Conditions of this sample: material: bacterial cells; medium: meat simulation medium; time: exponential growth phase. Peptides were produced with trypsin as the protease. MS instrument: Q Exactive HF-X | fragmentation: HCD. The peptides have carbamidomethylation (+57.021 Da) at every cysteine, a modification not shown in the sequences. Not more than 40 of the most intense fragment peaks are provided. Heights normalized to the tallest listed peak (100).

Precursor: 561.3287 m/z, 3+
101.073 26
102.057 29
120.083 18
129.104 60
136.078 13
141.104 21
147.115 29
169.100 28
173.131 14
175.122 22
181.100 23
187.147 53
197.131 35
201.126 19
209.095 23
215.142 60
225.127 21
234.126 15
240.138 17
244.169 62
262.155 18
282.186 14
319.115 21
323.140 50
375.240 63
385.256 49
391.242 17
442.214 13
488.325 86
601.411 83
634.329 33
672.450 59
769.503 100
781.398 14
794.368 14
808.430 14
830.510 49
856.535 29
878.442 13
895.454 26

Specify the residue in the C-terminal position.
The residue is arginine (R).

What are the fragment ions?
[(175.122, "y1 +R"), (262.155, "y2 +S"), (375.240, "y3 +L"), (488.325, "y4 +I"), (601.411, "y5 +L"), (672.450, "y6 +A"), (769.503, "y7 +P"), (385.256, "y7^2"), (856.535, "y8 +S"), (225.127, "b2-18"), (808.430, "b7-18"), (102.057, "a1"), (215.142, "a2"), (141.104, "PA-28 internal"), (169.100, "PA internal"), (173.131, "LS-28 internal"), (201.126, "LS internal"), (282.186, "PAL internal"), (101.073, "imm Q")]

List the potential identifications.
ELEKPTQSPALILSR
Confidence in the match: 0.99